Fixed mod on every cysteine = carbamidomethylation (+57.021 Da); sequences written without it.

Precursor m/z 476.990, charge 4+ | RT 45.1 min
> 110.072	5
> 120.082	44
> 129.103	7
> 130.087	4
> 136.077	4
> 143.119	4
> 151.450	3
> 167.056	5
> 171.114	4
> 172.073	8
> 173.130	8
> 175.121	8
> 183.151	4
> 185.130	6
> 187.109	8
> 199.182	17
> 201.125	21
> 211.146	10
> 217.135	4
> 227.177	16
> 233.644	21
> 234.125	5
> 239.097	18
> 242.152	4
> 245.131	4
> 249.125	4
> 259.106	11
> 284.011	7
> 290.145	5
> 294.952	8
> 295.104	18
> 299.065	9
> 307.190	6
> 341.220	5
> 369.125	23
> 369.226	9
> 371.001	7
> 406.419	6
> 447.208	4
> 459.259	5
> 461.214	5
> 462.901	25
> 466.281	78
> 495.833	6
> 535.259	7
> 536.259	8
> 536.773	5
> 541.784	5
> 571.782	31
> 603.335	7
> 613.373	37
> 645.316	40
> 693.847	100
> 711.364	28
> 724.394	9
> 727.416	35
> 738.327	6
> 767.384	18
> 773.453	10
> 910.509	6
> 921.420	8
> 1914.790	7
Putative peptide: LSGN(deam)FPFACHGLHPPPR
Confidence in the match: 0.90
Chemical formula: C87H125N25O22S
Calculated mass: 1903.9152 Da
Explained intensity: 25%
Bond coverage: 6 of 16
Protein match: RAS guanyl-releasing protein 4 (RASGRP4, Q8TDF6)
Labelled peaks:
ion	m/z
y1 +R	175.121
y3 +PP	369.226
y4 +P	466.281
y4²⁺	233.644
y7 +GLH	773.453
y8 +H	910.509
b2 +LS	201.125
a2	173.130
imm. H	110.072
imm. F	120.082

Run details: The sample material stems from Homo sapiens. The proteins had been digested by trypsin. MS/MS fragmentation: HCD.